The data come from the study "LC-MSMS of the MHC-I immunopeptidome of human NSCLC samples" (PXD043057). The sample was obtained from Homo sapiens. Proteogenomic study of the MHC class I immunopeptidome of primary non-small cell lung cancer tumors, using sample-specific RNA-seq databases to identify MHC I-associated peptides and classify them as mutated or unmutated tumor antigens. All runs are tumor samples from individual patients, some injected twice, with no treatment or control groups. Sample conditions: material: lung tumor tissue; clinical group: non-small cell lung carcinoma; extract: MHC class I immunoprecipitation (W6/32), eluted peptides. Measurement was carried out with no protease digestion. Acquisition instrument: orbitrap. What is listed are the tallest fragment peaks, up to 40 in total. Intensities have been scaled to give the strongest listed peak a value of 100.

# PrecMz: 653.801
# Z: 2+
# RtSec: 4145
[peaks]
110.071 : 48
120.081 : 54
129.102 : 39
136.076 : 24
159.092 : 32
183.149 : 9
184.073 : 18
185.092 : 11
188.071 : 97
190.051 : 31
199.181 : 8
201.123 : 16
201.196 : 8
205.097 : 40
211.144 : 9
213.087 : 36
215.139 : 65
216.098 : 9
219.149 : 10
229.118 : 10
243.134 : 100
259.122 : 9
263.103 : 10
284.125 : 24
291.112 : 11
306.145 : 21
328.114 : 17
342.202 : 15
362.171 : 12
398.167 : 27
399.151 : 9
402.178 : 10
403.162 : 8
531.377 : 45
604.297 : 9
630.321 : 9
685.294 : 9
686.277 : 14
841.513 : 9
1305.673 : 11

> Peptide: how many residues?
A total of 11 residues.

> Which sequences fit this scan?
IEVFDPDANTW, very high, 99%

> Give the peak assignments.
205.097 (y1); 306.145 (y2); 243.134 (b2); 342.202 (b3); 604.297 (b5); 402.178 (y3-18); 403.162 (y3-17); 685.294 (y6-18); 686.277 (y6-17); 215.139 (a2); 284.125 (internal PDA); 328.114 (internal DPD); 362.171 (internal VFD); 398.167 (internal PDAN); 399.151 (internal DPDA); 120.081 (F immonium); 159.092 (W immonium)

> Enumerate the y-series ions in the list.
y1 and y2.

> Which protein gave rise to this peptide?
Kelch-like protein 20 (KLHL20, Q9Y2M5), residues 571 to 581.

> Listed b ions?
b2, b3 and b5.

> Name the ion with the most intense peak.
The ion b2 gives the peak at m/z 243.134; it corresponds to the first 2 residues (IE), charge 1+.